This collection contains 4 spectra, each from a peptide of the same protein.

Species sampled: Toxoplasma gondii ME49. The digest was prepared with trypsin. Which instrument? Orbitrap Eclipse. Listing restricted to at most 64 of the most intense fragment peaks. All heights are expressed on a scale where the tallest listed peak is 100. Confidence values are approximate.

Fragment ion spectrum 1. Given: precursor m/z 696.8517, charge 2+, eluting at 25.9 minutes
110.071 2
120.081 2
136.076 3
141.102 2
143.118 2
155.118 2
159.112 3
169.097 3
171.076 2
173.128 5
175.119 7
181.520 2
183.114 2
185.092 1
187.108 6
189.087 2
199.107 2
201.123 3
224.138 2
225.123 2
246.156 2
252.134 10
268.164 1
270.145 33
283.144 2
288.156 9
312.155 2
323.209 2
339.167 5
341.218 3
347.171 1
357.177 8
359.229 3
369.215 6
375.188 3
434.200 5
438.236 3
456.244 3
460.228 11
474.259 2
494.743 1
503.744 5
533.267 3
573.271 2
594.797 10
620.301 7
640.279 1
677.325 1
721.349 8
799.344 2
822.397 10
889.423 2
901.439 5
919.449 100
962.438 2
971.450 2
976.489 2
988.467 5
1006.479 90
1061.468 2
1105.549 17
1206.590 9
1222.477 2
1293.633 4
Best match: VSTVSPTTSVSGDR
Confidence: 0.99
Annotation: 159.112 [a2]; 169.097 [b2-H2O]; 171.076 [int. ST-H2O]; 173.128 [int. TV-CO]; 175.119 [y1]; 183.114 [int. TV-H2O]; 185.092 [int. SP]; 187.108 [b2]; 189.087 [int. ST]; 199.107 [int. PT]; 201.123 [int. TV]; 270.145 [b3-H2O]; 288.156 [b3]; 347.171 [y3]; 369.215 [b4-H2O]; 375.188 [int. STVS]; 434.200 [y4]; 456.244 [b5-H2O]; 460.228 [y9^2]; 474.259 [b5]; 494.743 [y10-H2O^2]; 503.744 [y10^2]; 533.267 [y5]; 594.797 [y12-H2O^2]; 620.301 [y6]; 721.349 [y7]; 822.397 [y8]; 901.439 [y9-H2O]; 919.449 [y9]; 988.467 [y10-H2O]; 1006.479 [y10]; 1105.549 [y11]; 1206.590 [y12]; 1293.633 [y13]

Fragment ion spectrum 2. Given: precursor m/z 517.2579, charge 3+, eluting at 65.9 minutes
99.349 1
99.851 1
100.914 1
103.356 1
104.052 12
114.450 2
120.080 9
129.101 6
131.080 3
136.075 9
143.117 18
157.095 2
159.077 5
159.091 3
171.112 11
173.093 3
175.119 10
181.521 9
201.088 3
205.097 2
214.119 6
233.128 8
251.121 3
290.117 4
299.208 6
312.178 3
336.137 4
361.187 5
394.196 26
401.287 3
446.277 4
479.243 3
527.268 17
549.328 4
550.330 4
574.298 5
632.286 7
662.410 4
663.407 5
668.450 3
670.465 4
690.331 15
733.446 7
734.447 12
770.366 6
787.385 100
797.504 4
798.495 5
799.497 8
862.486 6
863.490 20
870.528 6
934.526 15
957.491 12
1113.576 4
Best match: TGMFGVGIPYSQHR
Confidence: 0.99
Annotation: 104.052 [immonium M]; 120.080 [immonium F]; 129.101 [int. GV-CO]; 131.080 [a2]; 136.075 [immonium Y]; 143.117 [int. GI-CO]; 157.095 [int. GV]; 159.077 [b2]; 171.112 [int. GI]; 175.119 [y1]; 205.097 [int. FG]; 214.119 [int. GVG]; 290.117 [b3]; 312.178 [y2]; 336.137 [int. GMF]; 361.187 [int. FGVG]; 394.196 [y6^2]; 527.268 [y4]; 632.286 [b7-H2O]; 690.331 [y5]; 787.385 [y6]; 957.491 [y8]; 1113.576 [y10]

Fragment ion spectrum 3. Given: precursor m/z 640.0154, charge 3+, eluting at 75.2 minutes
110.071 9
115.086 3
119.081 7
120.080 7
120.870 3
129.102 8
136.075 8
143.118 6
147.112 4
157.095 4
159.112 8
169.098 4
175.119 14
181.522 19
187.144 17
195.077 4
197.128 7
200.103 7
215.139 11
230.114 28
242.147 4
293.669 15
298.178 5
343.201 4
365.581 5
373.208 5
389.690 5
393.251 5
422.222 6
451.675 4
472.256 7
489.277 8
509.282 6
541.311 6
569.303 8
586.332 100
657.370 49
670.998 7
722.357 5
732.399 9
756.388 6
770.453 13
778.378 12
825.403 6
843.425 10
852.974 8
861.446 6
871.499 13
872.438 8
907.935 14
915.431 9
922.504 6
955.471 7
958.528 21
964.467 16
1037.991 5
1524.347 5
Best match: TQLGSLSSSVSTLAPGASVR
Confidence: 0.99
Annotation: 169.098 [int. AP]; 175.119 [y1]; 187.144 [int. TL-CO]; 197.128 [int. TL-H2O]; 215.139 [int. TL]; 230.114 [b2]; 293.669 [y6^2]; 343.201 [b3]; 373.208 [int. STLA]; 472.256 [y5-NH3]; 489.277 [y5]; 569.303 [y6-NH3]; 586.332 [y6]; 657.370 [y7]; 756.388 [b8-H2O]; 770.453 [y8]; 843.425 [b9-H2O]; 871.499 [y9]; 958.528 [y10]

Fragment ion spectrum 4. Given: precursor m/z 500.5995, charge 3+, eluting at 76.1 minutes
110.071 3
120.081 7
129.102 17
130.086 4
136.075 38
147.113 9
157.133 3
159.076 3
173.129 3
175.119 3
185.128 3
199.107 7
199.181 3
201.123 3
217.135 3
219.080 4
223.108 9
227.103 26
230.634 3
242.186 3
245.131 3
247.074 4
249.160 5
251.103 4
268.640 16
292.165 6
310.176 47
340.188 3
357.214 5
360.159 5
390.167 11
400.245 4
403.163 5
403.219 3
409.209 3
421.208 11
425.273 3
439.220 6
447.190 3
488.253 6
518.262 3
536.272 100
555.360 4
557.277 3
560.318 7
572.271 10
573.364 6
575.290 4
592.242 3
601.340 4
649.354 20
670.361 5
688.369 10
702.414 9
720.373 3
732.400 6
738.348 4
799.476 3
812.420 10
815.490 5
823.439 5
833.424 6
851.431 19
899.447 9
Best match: LKDMLSYLPEYK
Confidence: 0.99
Annotation: 129.102 [y1-H2O]; 130.086 [y1-NH3]; 136.075 [immonium Y]; 147.113 [y1]; 173.129 [int. LS-CO]; 199.107 [int. PE-CO]; 201.123 [int. LS]; 217.135 [int. ML-CO]; 219.080 [int. DM-CO]; 223.108 [int. SY-CO]; 227.103 [int. PE]; 242.186 [b2]; 245.131 [int. ML]; 247.074 [int. DM]; 251.103 [int. SY]; 268.640 [y4^2]; 292.165 [b5-H2O^2]; 310.176 [y2]; 340.188 [b3-NH3]; 357.214 [b3]; 360.159 [int. DML]; 390.167 [int. PEY]; 421.208 [y3-H2O]; 439.220 [y3]; 447.190 [int. DMLS]; 488.253 [b4]; 518.262 [y4-H2O]; 536.272 [y4]; 601.340 [b5]; 649.354 [y5]; 670.361 [b6-H2O]; 688.369 [b6]; 812.420 [y6]; 823.439 [a7]; 833.424 [b7-H2O]; 851.431 [b7]; 899.447 [y7]

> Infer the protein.
Transmembrane protein (TGME49_233220, S8F2E2).

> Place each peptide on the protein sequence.
LKDMLSYLPEYK (596-607), TGMFGVGIPYSQHR (1050-1063), TQLGSLSSSVSTLAPGASVR (1195-1214), VSTVSPTTSVSGDR (1323-1336).

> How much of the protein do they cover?
Together they cover 60 out of 1476 residues (4%).